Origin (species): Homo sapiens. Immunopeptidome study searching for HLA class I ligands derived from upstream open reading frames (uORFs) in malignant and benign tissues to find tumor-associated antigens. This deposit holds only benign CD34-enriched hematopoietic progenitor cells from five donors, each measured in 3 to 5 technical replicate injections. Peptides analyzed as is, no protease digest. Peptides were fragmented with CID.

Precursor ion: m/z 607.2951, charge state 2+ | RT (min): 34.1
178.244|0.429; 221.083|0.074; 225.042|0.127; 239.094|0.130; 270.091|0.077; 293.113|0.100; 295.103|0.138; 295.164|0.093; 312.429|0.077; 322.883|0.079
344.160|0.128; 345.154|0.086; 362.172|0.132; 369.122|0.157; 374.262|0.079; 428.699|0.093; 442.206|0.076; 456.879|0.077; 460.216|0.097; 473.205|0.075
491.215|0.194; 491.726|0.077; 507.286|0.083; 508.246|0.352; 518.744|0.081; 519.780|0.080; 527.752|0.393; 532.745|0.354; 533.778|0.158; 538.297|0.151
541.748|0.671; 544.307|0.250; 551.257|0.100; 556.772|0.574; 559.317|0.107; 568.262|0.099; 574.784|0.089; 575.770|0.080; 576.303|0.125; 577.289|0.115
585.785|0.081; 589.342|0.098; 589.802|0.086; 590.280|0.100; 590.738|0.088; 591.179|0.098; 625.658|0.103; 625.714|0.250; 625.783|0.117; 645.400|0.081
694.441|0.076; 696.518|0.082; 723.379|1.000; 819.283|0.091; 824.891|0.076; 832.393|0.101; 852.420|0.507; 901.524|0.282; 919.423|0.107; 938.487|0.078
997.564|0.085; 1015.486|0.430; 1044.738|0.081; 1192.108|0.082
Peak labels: 293.113 internal YE; 295.164 y2; 344.160 b3-H2O; 362.172 b3; 460.216 b8^2; 473.205 b4-H2O; 491.215 b4; 508.246 y8^2; 532.745 b9-H2O^2; 538.297 y4; 541.748 b9^2; 556.772 y9^2; 723.379 y6; 832.393 b7; 852.420 y7; 919.423 b8; 1015.486 y8
Sequence: TPYEGQRSYL
Probability: 99%
Elemental formula: C54H80N14O18
Precursor error: -1.5 ppm
Backbone bonds with an ion: 8 of 9
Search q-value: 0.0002
Species: Homo sapiens
Observed mass: 1212.576 Da
Residues the ladder does not order: G5-Q6